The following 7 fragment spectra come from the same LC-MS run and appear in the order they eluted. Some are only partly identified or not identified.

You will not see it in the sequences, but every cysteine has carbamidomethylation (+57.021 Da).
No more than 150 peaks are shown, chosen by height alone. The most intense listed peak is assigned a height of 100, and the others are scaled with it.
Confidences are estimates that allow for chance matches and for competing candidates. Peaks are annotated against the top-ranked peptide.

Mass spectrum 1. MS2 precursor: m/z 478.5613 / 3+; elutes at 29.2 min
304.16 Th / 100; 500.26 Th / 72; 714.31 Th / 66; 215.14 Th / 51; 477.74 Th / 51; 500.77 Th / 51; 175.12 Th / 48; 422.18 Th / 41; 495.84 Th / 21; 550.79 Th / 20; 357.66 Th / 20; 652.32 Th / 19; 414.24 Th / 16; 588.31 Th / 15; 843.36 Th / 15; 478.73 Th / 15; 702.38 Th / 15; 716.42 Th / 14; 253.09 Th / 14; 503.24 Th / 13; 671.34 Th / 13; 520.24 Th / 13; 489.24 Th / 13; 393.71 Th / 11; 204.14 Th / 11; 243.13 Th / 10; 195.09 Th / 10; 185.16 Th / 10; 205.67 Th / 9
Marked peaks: 500.26 y9 2+, 500.77 y9 2+ isotope, 175.12 y1, 550.79 y10 2+, 588.31 y5, 489.24 y4
Top candidate: MSDTPGEKVEGQR (confident, 99%)
Mods: none; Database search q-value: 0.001; Species: Pseudomonas aeruginosa; Order taken from the database: M1-D3, P5-K8, E10-Q12

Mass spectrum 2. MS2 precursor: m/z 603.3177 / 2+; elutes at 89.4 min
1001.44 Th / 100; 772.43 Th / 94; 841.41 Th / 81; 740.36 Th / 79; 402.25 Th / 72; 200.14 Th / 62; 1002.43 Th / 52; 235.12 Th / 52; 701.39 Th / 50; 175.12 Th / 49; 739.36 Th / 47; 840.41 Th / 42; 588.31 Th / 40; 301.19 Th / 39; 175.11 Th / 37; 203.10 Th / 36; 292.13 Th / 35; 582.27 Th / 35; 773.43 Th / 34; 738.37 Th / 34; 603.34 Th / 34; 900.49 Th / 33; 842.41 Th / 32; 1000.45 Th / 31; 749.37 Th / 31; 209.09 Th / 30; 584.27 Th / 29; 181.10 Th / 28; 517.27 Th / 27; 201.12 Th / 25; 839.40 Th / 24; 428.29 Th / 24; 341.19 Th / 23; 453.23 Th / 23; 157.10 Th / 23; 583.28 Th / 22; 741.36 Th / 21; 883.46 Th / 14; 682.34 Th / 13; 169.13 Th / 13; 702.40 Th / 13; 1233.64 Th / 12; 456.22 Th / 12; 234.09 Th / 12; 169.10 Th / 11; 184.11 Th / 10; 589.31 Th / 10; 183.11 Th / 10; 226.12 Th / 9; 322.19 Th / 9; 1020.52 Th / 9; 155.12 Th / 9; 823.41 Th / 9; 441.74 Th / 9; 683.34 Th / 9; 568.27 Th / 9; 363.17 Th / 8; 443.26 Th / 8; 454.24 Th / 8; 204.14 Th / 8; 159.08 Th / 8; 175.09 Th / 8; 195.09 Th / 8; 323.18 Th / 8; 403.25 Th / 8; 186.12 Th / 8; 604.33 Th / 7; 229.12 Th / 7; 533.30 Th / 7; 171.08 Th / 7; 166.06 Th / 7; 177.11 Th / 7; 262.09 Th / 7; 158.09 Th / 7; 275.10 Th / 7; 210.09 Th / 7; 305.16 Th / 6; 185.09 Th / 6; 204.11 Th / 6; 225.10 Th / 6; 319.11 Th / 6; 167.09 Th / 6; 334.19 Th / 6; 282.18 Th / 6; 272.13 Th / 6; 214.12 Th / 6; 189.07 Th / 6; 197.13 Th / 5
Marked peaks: 772.43 y8, 402.25 y4, 701.39 y7, 175.12 y1, 588.31 y6, 773.43 y8 isotope, 900.49 y9, 517.27 y5, 883.46 y9-NH3, 702.40 y7 isotope, 589.31 y6 isotope, 441.74 y9-H2O 2+, 363.17 int(AYQ), 403.25 y4 isotope, 158.09 y1-NH3
Top candidate: AAYQALADAGVR (confident, 99%)
Mods: none; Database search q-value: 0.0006; Species: Pseudomonas aeruginosa; Order taken from the database: A1-Y3, A9-V11

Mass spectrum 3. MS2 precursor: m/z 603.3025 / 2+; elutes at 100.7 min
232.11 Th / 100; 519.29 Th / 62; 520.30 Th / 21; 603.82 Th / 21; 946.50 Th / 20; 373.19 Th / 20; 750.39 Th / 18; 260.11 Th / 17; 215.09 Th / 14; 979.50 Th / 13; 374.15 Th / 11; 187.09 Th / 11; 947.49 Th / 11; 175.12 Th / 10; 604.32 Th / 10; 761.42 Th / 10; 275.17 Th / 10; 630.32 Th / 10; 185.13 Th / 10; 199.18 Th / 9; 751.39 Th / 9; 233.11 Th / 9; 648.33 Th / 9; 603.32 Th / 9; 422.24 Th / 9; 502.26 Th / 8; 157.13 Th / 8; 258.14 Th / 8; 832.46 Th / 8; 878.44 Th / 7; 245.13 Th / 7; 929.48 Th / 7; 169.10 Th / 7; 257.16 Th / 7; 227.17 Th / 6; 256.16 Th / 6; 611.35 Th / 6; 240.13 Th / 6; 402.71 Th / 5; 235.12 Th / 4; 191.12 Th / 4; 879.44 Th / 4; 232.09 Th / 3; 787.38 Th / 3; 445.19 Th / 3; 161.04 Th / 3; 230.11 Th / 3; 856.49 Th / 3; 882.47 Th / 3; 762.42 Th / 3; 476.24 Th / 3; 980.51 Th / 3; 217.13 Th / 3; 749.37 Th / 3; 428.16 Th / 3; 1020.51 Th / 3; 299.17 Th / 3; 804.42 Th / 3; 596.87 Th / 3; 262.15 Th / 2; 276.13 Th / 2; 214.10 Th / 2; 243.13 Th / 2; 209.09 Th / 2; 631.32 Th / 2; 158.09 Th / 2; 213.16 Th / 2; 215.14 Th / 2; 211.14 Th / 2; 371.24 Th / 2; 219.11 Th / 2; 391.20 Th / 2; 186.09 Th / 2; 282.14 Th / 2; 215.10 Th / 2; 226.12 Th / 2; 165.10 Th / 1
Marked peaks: 232.11 a2, 519.29 y4, 520.30 y4 isotope, 946.50 y8, 373.19 int(PFQ), 260.11 b2, 374.15 b3, 947.49 y8 isotope, 761.42 y6, 275.17 y2, 630.32 y5-H2O, 185.13 int(AL), 233.11 a2 isotope, 648.33 y5, 422.24 y3, 502.26 y4-NH3, 157.13 int(AL-CO), 258.14 y2-NH3, 832.46 y7, 245.13 int(PF), 257.16 y2-H2O, 445.19 b4, 762.42 y6 isotope, 217.13 int(PF-CO), 428.16 b4-NH3, 299.17 int(NAL), 276.13 int(FQ), 243.13 int(LE), 631.32 y5-H2O isotope, 158.09 int(NA-CO), 215.14 int(LE-CO), 186.09 int(NA)
Top candidate: CVNALEPFQK (confident, 99%)
Mods: only the fixed ones; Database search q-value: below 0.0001; Species: Pseudomonas aeruginosa; Order taken from the database: C1-V2, Q9-K10
Probably co-isolated: LLTQFSNNIR (2+), giving 175.12 y1, 227.17 b2, 603.32 y5, 750.39 y6, 804.42 b7, 878.44 y7, 979.50 y8

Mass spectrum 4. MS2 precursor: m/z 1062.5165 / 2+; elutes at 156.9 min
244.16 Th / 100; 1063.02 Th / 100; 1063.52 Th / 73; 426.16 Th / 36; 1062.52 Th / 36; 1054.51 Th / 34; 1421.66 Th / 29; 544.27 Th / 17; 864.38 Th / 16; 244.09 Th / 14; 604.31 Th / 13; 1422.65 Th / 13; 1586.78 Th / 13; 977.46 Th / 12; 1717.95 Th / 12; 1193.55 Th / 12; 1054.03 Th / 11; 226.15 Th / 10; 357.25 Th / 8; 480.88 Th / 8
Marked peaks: 244.16 y2, 426.16 b5, 1062.52 precursor 2+, 1421.66 b14, 864.38 b9, 244.09 int(GGE), 604.31 y5, 1422.65 b14 isotope, 977.46 b10, 1193.55 b12, 1054.03 precursor-NH3 2+, 226.15 y2-H2O, 357.25 y3
Top candidate: (pyro)-QAGGEISHTISEVEVSCLPK (fairly confident, 90%)
Mods: cyclisation to pyroglutamate on the N-terminus; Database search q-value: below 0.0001; Species: Pseudomonas aeruginosa; Order taken from the database: Q1-E5, I6-T9, S11-E12, V13-E14, S16-C17, P19-K20

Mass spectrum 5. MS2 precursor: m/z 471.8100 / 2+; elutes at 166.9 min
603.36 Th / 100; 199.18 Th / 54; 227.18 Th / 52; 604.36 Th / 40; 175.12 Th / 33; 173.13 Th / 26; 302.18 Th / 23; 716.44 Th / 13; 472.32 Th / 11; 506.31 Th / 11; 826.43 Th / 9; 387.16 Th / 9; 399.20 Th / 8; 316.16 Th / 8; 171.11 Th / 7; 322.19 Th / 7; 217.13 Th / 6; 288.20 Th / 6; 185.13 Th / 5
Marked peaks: 603.36 y5, 199.18 a2, 227.18 b2, 604.36 y5 isotope, 175.12 y1, 302.18 y5 2+, 716.44 y6, 506.31 y4, 316.16 int(PFA), 288.20 y2, 185.13 int(AI)
Top candidate: LLIPFAIR (confident, 99%)
Mods: none; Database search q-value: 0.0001; Species: Pseudomonas aeruginosa; Order taken from the database: F5-A6

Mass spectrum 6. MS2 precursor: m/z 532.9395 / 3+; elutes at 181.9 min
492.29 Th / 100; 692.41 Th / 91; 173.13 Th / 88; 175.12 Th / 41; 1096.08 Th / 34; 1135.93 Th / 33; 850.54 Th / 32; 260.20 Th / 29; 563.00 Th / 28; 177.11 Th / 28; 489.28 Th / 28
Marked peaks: 492.29 y4, 692.41 y6, 175.12 y1
Top candidate: TSASIGEGMASLFLGR (tentative, 60%)

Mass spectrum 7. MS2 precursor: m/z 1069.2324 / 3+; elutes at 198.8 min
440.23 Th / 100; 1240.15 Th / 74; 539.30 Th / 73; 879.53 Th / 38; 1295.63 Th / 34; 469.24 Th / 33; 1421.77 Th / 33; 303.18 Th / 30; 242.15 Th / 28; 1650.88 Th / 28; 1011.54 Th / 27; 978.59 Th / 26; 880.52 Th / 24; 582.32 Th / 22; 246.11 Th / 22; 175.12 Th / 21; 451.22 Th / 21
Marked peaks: 440.23 y3, 539.30 y4, 879.53 y7, 469.24 b6-H2O, 1421.77 y12, 303.18 y2, 242.15 int(LQ), 978.59 y8, 582.32 b7-H2O, 246.11 b3, 175.12 y1
Top candidate: SGTLGALQSGALEASNVDISNELVNLIVHQR (fairly confident, 90%)
Mods: none; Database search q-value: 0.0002; Species: Pseudomonas aeruginosa; Order taken from the database: S1-T3, L4-I19, S20-L23, N25-I27

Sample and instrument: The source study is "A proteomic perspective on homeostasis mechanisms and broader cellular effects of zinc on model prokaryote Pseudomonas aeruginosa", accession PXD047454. Species of origin: Pseudomonas aeruginosa PAO1. Conditions of this sample: material: cells; medium: M9 minimal medium; time: 16 h (mid-log phase). Proteins were subjected to digestion with trypsin. Measurements were performed with Q Exactive as the instrument.